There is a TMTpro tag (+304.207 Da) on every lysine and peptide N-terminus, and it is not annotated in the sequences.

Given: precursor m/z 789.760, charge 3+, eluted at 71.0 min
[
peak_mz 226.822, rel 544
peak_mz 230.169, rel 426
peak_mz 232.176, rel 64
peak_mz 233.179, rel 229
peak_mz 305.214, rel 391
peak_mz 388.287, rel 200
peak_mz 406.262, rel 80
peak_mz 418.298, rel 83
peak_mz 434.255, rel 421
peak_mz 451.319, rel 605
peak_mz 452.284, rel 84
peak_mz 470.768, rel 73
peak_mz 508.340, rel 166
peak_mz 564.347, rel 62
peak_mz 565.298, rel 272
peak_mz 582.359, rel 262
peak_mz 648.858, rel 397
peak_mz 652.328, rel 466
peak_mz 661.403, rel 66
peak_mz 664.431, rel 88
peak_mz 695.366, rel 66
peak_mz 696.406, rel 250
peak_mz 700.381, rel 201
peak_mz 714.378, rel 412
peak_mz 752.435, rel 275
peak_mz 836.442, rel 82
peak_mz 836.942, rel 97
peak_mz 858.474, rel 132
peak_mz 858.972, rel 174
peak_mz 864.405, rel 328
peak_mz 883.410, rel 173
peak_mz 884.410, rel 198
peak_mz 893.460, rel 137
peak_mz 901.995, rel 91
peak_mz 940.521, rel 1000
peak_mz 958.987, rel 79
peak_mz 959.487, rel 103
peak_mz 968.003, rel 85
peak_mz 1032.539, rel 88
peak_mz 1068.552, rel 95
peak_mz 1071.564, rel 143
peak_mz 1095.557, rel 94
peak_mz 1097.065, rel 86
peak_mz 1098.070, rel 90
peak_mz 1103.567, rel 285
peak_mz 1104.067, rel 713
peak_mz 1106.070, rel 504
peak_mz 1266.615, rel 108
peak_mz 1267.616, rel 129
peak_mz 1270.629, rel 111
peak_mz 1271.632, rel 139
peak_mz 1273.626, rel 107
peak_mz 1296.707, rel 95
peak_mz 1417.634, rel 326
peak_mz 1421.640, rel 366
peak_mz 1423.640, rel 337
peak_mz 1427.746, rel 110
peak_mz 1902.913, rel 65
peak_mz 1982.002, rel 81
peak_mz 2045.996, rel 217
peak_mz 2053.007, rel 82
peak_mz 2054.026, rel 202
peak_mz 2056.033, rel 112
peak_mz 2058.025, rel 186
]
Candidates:
#1 EMSPDKMPFNMK (confident, 99%)
Modified residues: only the fixed ones
Chemical formula: C86[13C]21H174N18[15N]6O28S3
Calculated monoisotopic mass: 2366.2618 Da
Share of listed intensity explained: 48%
Backbone bonds with an ion: 9 of 11
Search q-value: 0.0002
Annotation: 940.521: y5, 451.319: y1, 652.328: b3, 434.255: b1, 714.378: b7++, 648.858: b6++, 305.214: whole tag, 864.405: b5, 752.435: y7++, 565.298: b2, 582.359: y2, 696.406: y3, 858.972: y9++ isotope, 1071.564: y6, 893.460: b10++, 858.474: y9++, 1427.746: b7, 959.487: b11++ isotope, 836.942: b9++ isotope, 1296.707: b6, 901.995: y10++, 836.442: b9++, 406.262: a1, 958.987: b11++, 470.768: y5++, 661.403: KMP internal, 564.347: y2-H2O

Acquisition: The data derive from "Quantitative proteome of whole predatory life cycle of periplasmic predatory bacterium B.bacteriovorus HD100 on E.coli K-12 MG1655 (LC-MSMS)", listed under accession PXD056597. The sample is from Bdellovibrio bacteriovorus HD100. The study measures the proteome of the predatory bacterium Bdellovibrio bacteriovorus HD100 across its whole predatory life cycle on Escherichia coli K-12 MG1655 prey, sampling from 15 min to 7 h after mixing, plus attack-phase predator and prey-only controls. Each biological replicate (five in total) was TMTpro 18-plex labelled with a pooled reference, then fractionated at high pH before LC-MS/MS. Recorded for this sample: strain: HD100 and K-12 MG1655; material: cell pellet; genotype: wild type; medium: Ca/HEPES buffer. Proteins were subjected to digestion with trypsin. Data were collected on Orbitrap Fusion Lumos.